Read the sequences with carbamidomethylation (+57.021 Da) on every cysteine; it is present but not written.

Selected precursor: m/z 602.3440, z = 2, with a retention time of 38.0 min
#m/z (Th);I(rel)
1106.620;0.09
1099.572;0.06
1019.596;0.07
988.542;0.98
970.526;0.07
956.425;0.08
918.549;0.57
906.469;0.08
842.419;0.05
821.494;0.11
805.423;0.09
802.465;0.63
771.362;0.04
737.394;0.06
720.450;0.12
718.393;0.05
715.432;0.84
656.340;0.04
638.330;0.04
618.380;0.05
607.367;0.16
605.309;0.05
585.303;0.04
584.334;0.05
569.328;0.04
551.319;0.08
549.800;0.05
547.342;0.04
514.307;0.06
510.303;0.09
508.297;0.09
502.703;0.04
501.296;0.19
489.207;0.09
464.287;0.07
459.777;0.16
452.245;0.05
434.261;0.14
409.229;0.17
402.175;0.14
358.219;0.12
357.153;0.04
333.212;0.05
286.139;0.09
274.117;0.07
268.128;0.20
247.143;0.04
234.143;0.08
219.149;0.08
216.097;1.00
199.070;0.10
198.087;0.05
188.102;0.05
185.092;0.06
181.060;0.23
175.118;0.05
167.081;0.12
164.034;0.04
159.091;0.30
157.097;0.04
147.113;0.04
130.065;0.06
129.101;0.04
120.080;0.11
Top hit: PSTPTLVVPHR
Certainty: firm, 99%
Competing matches: none
Chemical formula: C54H90N16O15
Theoretical neutral mass: 1202.6772 Da
Mass error: -3.1 ppm
Explained intensity: 27%
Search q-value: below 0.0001
Taxon: Homo sapiens
Measured neutral mass: 1202.673 Da
Cleavage: one end was not made by the enzyme
Annotation: 157.097 [a2] | 167.081 [b2-H2O] | 175.118 [y1] | 185.092 [b2] | 268.128 [b3-H2O] | 286.139 [b3] | 409.229 [y3] | 459.777 [y8^2] | 501.296 [y9-H2O^2] | 508.297 [y4] | 510.303 [y9^2] | 607.367 [y5] | 720.450 [y6] | 821.494 [y7] | 918.549 [y8] | 1019.596 [y9] | 1106.620 [y10]

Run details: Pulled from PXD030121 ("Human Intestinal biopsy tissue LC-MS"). The sample material stems from Homo sapiens. The sample was digested using trypsin. Tandem mass spectra were obtained on Orbitrap Exploris 480 by means of HCD fragmentation.